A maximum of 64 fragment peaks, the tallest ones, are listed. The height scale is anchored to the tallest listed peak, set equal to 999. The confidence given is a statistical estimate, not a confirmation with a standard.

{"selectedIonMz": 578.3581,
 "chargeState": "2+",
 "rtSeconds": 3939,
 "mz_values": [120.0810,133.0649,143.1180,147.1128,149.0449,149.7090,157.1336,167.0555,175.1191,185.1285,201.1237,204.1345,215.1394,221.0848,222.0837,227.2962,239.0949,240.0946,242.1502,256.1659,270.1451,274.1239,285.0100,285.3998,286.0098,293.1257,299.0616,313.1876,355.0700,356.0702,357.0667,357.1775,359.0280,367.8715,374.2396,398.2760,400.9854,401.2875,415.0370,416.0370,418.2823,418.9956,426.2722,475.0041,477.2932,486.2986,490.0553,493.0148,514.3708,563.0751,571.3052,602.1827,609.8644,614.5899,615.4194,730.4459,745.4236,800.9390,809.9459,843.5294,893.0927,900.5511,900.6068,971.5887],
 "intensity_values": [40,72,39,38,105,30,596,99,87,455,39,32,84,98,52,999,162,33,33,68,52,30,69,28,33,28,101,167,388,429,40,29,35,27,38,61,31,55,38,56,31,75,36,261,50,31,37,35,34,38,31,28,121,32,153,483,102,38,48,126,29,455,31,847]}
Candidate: ALAGIDTLLIR
Conf.: confident, 99%
Error: -0.6 ppm; Bond coverage: 8 of 10; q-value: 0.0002; Protein match: Basement membrane-specific heparan sulfate proteoglycan core protein (HSPG2, P98160); Residues: 1080-1090; Taxon: Homo sapiens; Measured neutral mass: 1154.702 Da; Specificity: one end was not made by the enzyme; Residues whose order the peaks leave open: A1-L2
Fragment annotation:
mz,ion
157.1336,a(2)+
175.1191,y(1)+
185.1285,b(2)+
215.1394,int TL
242.1502,int LAG
256.1659,b(3)+
313.1876,b(4)+
357.1775,int AGID
398.2760,a(5)+
401.2875,y(3)+
426.2722,b(5)+
477.2932,y(9)-H2O++
486.2986,y(9)++
514.3708,y(4)+
615.4194,y(5)+
730.4459,y(6)+
843.5294,y(7)+
900.5511,y(8)+
971.5887,y(9)+

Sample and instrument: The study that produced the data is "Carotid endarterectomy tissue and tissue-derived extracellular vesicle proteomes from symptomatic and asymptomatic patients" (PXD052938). The sample is from Homo sapiens. Cleaved with trypsin. Acquisition: HCD on Orbitrap Exploris 480.